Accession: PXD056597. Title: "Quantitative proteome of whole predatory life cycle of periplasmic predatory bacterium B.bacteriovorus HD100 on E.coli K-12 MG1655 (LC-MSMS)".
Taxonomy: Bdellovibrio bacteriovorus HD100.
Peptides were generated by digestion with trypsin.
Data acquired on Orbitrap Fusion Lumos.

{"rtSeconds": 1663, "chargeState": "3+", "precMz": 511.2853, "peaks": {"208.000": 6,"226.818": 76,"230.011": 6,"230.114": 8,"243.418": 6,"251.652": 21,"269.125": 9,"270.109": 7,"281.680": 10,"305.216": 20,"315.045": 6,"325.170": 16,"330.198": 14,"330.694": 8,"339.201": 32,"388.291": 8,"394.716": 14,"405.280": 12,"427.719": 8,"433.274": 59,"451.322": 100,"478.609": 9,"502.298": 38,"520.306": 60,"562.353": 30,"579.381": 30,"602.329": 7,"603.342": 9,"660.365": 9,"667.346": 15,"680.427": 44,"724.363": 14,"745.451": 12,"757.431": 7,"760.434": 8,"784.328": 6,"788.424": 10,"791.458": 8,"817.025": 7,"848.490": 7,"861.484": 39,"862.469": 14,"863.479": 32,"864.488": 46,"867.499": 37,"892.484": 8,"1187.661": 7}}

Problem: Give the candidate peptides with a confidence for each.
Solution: (tmtpro)-QSM(ox)GQTQK(tmtpro)
How sure: 0.99
Could also be: n/a

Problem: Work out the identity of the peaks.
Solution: 230.114: internal-QT; 281.680: y2-NH3^2+; 305.216: intact tag; 405.280: a1; 433.274: b1; 451.322: y1; 502.298: b2-H2O; 520.306: b2; 562.353: y2-NH3; 579.381: y2; 603.342: b3-CH4SO; 660.365: b4-CH4SO; 667.346: b3; 680.427: y3; 724.363: b4; 788.424: b5-CH4SO; 791.458: y4-NH3; 848.490: y5-NH3

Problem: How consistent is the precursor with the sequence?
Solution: Calculated m/z 511.2847 implies an error of +1.3 ppm.